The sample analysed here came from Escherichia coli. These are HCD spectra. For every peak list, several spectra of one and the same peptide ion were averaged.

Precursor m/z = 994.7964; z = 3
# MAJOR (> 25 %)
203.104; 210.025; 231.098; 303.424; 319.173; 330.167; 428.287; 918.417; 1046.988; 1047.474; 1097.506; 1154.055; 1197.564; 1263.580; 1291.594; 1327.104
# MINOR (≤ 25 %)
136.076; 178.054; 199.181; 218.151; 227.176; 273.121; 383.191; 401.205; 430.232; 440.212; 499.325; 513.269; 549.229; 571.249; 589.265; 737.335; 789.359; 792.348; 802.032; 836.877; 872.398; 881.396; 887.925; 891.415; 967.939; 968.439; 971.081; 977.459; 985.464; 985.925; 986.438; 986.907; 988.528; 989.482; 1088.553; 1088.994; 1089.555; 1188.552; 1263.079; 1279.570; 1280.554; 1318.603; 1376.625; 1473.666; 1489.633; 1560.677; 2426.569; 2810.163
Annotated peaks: 231.098 -> b2+ | 1197.564 -> y24++ | 1097.506 -> y22++ | 1291.594 -> y26++ | 330.167 -> b3+ | 1327.104 -> y27++ | 1047.474 -> y21++ iso1 | 1154.055 -> y23++ | 918.417 -> y18++ | 319.173 -> y3+ | 1263.580 -> y25++ iso1 | 203.104 -> a2+ | 1046.988 -> y21++ | 401.205 -> b4+ | 891.415 -> y8+ | 968.439 -> y19++ iso1 | 1188.552 -> y24-H2O++ | 836.877 -> y17++ | 1263.079 -> y25++ | 549.229 -> y5+ | 440.212 -> b5-H2O+ | 571.249 -> b6-H2O+ | 1279.570 -> y12+ | 792.348 -> y7+ | 1088.994 -> y22-NH3++ | 967.939 -> y19++ | 1376.625 -> y28++ | 1280.554 -> y12+ iso1 | 737.335 -> y14++ | 1318.603 -> y27-NH3++ | 589.265 -> b6+ | 136.076 -> Imm-Y | 383.191 -> b4-H2O+ | 1473.666 -> y14+
Likeliest peptide: TEVAGMSLTTGVYGAAGHSSVDVKDDDGSR
Match confidence: near certain
Lower-ranked matches: none
Formula: C122H196N36O49S | Calculated monoisotopic mass: 2981.3673 Da | Cleavages seen: 17 of 29 | Stretches of unproven order: T1-E2, T10-G11, G14-A16, G17-H18, S19-D22, K24-D25, G28-R30